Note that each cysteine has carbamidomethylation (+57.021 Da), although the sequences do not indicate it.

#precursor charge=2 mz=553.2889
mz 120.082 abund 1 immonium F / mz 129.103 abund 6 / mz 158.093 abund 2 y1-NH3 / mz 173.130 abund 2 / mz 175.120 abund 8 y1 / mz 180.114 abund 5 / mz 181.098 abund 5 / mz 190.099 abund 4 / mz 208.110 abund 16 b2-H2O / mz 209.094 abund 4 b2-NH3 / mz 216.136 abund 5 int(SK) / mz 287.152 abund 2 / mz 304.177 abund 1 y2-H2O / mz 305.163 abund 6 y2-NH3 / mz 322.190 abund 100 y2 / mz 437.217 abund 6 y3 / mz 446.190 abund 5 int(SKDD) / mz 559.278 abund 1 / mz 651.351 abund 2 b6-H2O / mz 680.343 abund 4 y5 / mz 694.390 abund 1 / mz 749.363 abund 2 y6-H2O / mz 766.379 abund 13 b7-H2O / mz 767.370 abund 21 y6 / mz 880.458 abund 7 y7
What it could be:
  QPISKDDFR: confident
PTMs: none | Calculated mass: 1104.5564 Da | Cleavages seen: 6 of 8 | Protein match: Acetyl-coenzyme A thioesterase (ACOT12, Q8WYK0)

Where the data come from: Sample species: Homo sapiens. Which fragmentation method? HCD.